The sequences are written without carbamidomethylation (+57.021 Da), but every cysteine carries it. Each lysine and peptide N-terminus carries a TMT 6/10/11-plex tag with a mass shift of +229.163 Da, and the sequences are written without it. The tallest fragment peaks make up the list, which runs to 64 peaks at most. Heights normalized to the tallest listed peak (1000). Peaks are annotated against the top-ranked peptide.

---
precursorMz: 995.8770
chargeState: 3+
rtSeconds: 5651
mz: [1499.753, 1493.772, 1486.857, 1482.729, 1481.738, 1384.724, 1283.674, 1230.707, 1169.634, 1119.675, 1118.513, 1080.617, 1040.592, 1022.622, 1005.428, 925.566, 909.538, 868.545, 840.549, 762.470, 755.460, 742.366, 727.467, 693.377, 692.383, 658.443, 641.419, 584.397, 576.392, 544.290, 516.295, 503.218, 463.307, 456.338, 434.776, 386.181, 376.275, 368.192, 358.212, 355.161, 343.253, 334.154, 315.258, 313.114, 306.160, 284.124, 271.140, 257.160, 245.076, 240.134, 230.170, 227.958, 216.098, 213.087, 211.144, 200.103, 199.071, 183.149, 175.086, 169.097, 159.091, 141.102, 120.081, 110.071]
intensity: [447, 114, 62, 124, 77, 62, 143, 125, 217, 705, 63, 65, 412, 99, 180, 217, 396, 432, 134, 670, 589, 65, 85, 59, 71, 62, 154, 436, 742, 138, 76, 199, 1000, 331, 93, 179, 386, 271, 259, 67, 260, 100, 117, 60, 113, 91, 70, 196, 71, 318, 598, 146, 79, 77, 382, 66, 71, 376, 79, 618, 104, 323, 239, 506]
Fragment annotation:
ion	m/z
y1	376.275
y2	463.307
y3	576.392
y4	762.470
y5	909.538
y6	1022.622
y7	1119.675
y11	1486.857
b1	343.253
b2	456.338
b3	584.397
b4	641.419
b5	755.460
b6	868.545
b7	925.566
b8	1040.592
b9	1169.634
b10	1283.674
b11	1384.724
b12	1499.753
y8-NH3	1230.707
b12-H2O	1481.738
b12-NH3	1482.729
a1	315.258
a5	727.467
a6	840.549
internal PA-CO	141.102
internal PA	169.097
internal PL-CO	183.149
internal AQ	200.103
internal PL	211.144
internal DP	213.087
internal NT	216.098
internal PAA	240.134
internal DE	245.076
internal AAQ	271.140
internal DPA	284.124
internal FW-CO	306.160
internal FW	334.154
internal DPAA	355.161
internal PLF	358.212
internal PAAQ	368.192
internal PLFW	544.290
imm F	120.081
imm W	159.091
whole tag	230.170
Likeliest peptide: ILQGNLGDENTDPAAQPLFWISK 0.99
Chemical formula: C130[13C]8H215N31[15N]2O40
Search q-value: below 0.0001
Residues whose order the peaks leave open: P13-Q16

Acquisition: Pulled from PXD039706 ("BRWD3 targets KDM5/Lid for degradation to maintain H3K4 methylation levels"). Organism: Drosophila melanogaster. The sample: material: embryos; time: 18-24 h after egg laying; extract: anti-HA immunoprecipitation; mixed conditions: BRWD3-HA IP and Oregon-R control IP, 3 replicates each. The protein sample was treated with trypsin for digestion. Note that the data were acquired on Orbitrap Fusion with HCD fragmentation.